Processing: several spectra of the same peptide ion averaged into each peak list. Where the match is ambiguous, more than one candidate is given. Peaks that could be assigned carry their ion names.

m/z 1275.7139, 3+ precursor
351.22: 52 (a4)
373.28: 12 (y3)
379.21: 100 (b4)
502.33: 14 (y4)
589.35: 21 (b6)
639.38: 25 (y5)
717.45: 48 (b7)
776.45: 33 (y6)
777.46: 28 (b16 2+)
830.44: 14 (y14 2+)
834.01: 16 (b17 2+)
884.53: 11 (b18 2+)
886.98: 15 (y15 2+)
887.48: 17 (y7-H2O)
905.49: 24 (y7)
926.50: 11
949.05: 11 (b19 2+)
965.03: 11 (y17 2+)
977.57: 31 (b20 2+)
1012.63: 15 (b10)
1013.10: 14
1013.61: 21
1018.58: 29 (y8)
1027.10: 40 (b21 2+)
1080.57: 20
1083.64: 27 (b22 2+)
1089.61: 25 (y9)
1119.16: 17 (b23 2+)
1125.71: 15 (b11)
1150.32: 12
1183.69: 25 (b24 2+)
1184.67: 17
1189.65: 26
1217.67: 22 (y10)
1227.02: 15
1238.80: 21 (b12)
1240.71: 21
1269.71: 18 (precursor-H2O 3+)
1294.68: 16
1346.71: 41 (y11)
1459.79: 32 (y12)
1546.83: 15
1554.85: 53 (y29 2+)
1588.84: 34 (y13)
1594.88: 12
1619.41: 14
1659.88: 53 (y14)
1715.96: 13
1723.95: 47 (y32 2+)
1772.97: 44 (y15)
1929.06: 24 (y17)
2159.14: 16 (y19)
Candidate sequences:
1. GLAHPLKPVVLLGSNGLTEGVLAEIEQALEHHELIK, 99%
Monoisotopic mass: 3824.1200 Da
Explained intensity: 83%
Bond coverage: 24 of 35
Source protein: RNA-binding protein YhbY (yhbY, P0AGK4)
Location: 13-48
Protein's organism: Escherichia coli

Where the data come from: The sample material stems from Escherichia coli. Fragmentation | HCD.